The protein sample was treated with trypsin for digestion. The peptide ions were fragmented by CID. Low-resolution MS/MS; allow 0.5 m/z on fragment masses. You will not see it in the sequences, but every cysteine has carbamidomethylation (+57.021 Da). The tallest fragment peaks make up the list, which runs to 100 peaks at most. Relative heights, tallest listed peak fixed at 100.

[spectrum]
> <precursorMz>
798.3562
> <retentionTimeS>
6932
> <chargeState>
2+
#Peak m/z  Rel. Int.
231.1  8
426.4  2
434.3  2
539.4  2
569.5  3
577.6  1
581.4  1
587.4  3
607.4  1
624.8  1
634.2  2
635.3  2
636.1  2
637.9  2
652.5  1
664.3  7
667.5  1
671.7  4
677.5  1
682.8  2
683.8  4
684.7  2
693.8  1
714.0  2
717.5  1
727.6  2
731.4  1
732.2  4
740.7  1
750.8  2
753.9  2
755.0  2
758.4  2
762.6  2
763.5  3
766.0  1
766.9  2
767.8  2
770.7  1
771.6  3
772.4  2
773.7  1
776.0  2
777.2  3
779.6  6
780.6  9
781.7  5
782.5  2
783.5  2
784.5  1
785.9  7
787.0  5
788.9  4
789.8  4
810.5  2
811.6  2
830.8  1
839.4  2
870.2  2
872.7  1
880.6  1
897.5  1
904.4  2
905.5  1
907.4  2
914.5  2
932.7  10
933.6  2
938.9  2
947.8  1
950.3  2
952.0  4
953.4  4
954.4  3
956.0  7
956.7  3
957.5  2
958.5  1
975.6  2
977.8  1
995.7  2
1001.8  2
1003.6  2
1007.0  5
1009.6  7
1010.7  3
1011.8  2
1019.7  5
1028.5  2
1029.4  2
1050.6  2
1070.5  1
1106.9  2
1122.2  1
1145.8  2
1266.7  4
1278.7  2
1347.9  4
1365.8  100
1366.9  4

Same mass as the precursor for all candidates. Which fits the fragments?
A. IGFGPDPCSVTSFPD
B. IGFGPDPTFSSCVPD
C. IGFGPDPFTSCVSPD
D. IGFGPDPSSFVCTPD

Candidate B: IGFGPDPTFSSCVPD. Looking at matched b and y ions, we get 6 for A, 14 for B, 10 for C and 7 for D.

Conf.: near certain, 99%
Interpreted peaks:
- 231.1: y2
- 569.5: b6-H2O
- 587.4: b6
- 932.7: b9
- 933.6: b9 13C
- 1009.6: y9
- 1010.7: y9 13C
- 1019.7: b10
- 1266.7: b12
- 1278.7: y12
- 1347.9: b13-H2O
- 1365.8: b13
- 1366.9: b13 13C